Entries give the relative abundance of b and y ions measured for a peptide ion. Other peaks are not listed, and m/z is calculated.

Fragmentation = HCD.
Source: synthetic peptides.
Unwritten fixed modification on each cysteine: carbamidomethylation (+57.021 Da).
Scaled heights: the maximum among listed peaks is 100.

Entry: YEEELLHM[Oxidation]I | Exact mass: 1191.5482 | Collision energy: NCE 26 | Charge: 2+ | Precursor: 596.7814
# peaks
132.102 [12.44][y_1] 293.113 [72.41][b_2] 416.196 [31.64][y_3] 529.280 [22.49][y_4] 642.364 [19.81][y_5]
771.407 [22.42][y_6] 900.450 [100.00][y_7] 1029.492 [28.61][y_8]
//

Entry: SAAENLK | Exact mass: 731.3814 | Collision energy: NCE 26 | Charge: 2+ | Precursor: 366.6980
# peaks
147.113 [4.86][y_1] 159.076 [36.62][b_2] 230.114 [2.15][b_3] 260.197 [7.73][y_2] 287.663 [1.96][y_5++]
323.182 [2.16][y_6++] 374.240 [11.68][y_3] 503.282 [16.09][y_4] 574.320 [100.00][y_5] 645.357 [18.49][y_6]
//

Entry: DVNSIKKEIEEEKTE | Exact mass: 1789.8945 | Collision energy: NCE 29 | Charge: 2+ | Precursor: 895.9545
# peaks
148.060 [3.64][y_1] 215.103 [11.61][b_2] 249.108 [8.64][y_2] 329.146 [15.08][b_3] 377.203 [29.81][y_3]
416.178 [25.71][b_4] 506.246 [16.42][y_4] 529.262 [8.82][b_5] 635.288 [9.89][y_5] 643.335 [3.01][b_11++]
707.857 [20.12][b_12++] 731.885 [4.08][y_12++] 764.331 [6.09][y_6] 771.904 [100.00][b_13++] 785.452 [6.98][b_7]
788.907 [10.59][y_13++] 822.428 [68.99][b_14++] 838.441 [11.21][y_14++] 877.415 [9.71][y_7] 914.494 [13.16][b_8]
1006.458 [7.05][y_8] 1027.578 [11.16][b_9] 1134.552 [15.32][y_9] 1156.621 [7.66][b_10] 1262.647 [12.21][y_10]
1285.663 [10.68][b_11] 1414.706 [9.08][b_12]
//

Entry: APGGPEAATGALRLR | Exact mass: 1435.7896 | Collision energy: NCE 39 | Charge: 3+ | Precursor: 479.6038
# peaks
169.097 [24.51][b_2] 175.119 [35.52][y_1] 226.119 [14.34][b_3] 283.140 [7.61][b_4] 288.203 [3.48][y_2]
380.193 [4.64][b_5] 429.269 [10.20][y_8++] 464.788 [24.17][y_9++] 529.309 [9.70][y_10++] 577.836 [22.00][y_11++]
606.346 [36.69][y_12++] 634.857 [100.00][y_13++] 683.383 [10.33][y_14++] 685.447 [4.22][y_6] 786.494 [5.50][y_7]
//

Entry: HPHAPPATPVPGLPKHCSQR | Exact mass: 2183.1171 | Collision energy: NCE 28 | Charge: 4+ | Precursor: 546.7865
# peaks
175.119 [1.46][y_1] 222.111 [0.63][b_4++] 235.119 [6.87][b_2] 270.638 [8.63][b_5++] 319.164 [3.22][b_6++]
344.153 [1.49][y_5++] 354.682 [8.36][b_7++] 372.178 [0.46][b_3] 393.873 [15.38][y_10+++] 405.206 [9.06][b_8++]
443.215 [8.08][b_4] 453.733 [1.87][b_9++] 456.727 [7.48][y_7++] 459.247 [3.12][y_12+++] 492.930 [2.18][y_13+++]
503.267 [1.50][b_10++] 513.269 [2.07][y_8++] 540.268 [1.83][b_5] 541.780 [2.65][y_9++] 550.240 [1.84][y_4]
581.310 [4.54][y_16+++] 590.306 [100.00][y_10++] 639.840 [5.76][y_11++] 687.299 [3.50][y_5] 688.367 [23.19][y_12++]
708.358 [6.38][b_7] 738.891 [4.01][y_13++] 774.409 [1.60][y_14++] 809.405 [8.80][b_8] 822.936 [1.68][y_15++]
871.462 [0.64][y_16++] 912.447 [8.89][y_7] 1005.510 [0.67][b_19++] 1179.605 [3.05][y_10]
//

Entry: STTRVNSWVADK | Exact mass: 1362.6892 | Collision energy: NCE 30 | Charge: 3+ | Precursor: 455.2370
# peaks
147.113 [52.98][y_1] 189.087 [20.24][b_2] 216.626 [2.19][y_4++] 262.140 [39.60][y_2] 330.177 [2.26][b_6++]
333.177 [58.15][y_3] 432.245 [64.84][y_4] 446.236 [16.58][b_4] 537.788 [8.15][y_9++] 545.304 [10.63][b_5]
588.312 [100.00][y_10++] 618.325 [25.83][y_5] 638.836 [26.88][y_11++] 659.347 [14.50][b_6] 705.357 [11.29][y_6]
746.379 [24.79][b_7] 819.400 [2.96][y_7] 918.468 [2.69][y_8] 932.458 [6.38][b_8]
//

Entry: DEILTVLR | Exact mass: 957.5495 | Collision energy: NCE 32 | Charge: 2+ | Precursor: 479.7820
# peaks
175.119 [12.89][y_1] 244.663 [0.43][y_4++] 245.077 [89.26][b_2] 288.203 [4.83][y_2] 301.205 [0.42][y_5++]
357.747 [0.27][y_6++] 358.161 [14.20][b_3] 387.271 [10.67][y_3] 488.319 [64.50][y_4] 572.293 [0.27][b_5]
601.403 [100.00][y_5] 714.487 [44.63][y_6] 843.530 [0.38][y_7]
//